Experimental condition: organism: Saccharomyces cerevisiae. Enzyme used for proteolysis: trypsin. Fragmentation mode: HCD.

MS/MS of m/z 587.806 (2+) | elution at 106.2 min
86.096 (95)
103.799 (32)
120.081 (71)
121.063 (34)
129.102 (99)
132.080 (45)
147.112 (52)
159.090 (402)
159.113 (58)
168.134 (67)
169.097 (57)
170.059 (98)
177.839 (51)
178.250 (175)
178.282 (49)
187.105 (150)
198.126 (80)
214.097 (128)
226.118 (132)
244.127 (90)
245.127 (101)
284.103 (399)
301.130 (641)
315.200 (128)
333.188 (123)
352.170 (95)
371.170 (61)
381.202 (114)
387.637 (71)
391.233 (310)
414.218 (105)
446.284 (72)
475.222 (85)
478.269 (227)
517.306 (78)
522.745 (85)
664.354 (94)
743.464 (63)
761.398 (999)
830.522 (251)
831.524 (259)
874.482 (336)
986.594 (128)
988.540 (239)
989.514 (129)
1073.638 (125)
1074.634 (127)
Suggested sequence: WNLPWSPFK
Reliability: high
Modified residues: none | Chemical formula: C60H79N13O12 | Intensity explained: 59% | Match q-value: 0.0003 | Observed mass: 1173.597 Da
Annotation:
86.096 (95) immonium L/I
103.799 (32) unassigned
120.081 (71) immonium F
121.063 (34) unassigned
129.102 (99) y1-H2O+
132.080 (45) unassigned
147.112 (52) y1+
159.090 (402) immonium W
159.113 (58) unassigned
168.134 (67) unassigned
169.097 (57) unassigned
170.059 (98) unassigned
177.839 (51) unassigned
178.250 (175) unassigned
178.282 (49) unassigned
187.105 (150) unassigned
198.126 (80) unassigned
214.097 (128) unassigned
226.118 (132) unassigned
244.127 (90) unassigned
245.127 (101) int(PF)
284.103 (399) b2-NH3+
301.130 (641) b2+
315.200 (128) unassigned
333.188 (123) unassigned
352.170 (95) unassigned
371.170 (61) int(PWS)
381.202 (114) y6++
387.637 (71) unassigned
391.233 (310) y3+
414.218 (105) b3+
446.284 (72) unassigned
475.222 (85) unassigned
478.269 (227) y4+
517.306 (78) unassigned
522.745 (85) unassigned
664.354 (94) y5+
743.464 (63) unassigned
761.398 (999) y6+
830.522 (251) unassigned
831.524 (259) unassigned
874.482 (336) y7+
986.594 (128) unassigned
988.540 (239) y8+
989.514 (129) unassigned
1073.638 (125) unassigned
1074.634 (127) unassigned